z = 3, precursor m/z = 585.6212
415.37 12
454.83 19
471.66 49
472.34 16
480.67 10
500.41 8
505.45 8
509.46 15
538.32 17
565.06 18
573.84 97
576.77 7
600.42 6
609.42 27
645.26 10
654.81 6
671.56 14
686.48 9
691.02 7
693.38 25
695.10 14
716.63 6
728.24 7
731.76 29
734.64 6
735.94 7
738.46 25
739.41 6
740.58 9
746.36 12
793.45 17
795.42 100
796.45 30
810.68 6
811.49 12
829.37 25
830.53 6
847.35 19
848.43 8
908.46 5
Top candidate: TWEDLTTIGEAYVEK [99%]
Modified residues: none | Calculated monoisotopic mass: 1753.8410 Da | Source protein: Multiple sugar transport system substrate-binding protein (SAMN02745229_01938, A0A1M5Z3V3) | Protein positions: 204-218 | Organism: Butyrivibrio fibrisolvens | Order taken from the database: T1-W2, E3-L5, E14-K15
Fragment assignments:
y4 538.32
y6 +EA 738.46
y7 +G 795.42
y8 +I 908.46
y8^2 454.83
y9^2 +T 505.45
y13^2 734.64
b5 645.26
b6 +T 746.36
b7 +T 847.35
b8^2 +I 480.67
b9^2 +G 509.46
b10^2 +E 573.84
b12^2 +AY 691.02
b13^2 +V 740.58
b7-H2O 829.37
b7-H2O^2 415.37
b8-H2O^2 471.66
b9-H2O^2 500.41
b11-H2O^2 600.42
y5 or b11^2 609.42
y6 13C 739.41
y7 13C 796.45
b7-H2O 13C 830.53
b7 13C 848.43

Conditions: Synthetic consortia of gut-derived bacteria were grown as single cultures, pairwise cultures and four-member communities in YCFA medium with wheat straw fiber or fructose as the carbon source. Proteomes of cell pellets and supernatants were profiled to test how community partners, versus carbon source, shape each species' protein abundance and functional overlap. Cell pellets sonicated, proteins separated by SDS-PAGE with in-gel digestion, or S-Trap plus basic pH reversed-phase fractionation for pairwise pellets; supernatants enriched with StrataClean beads then gel. C18 nanoLC, CID data-dependent MS/MS on LTQ Orbitrap, Velos Pro or Elite. The sample: medium: YCFA medium. The digest was prepared with trypsin. The spectra were recorded with CID fragmentation. Fragment masses are of low resolution, good to about 0.5 m/z.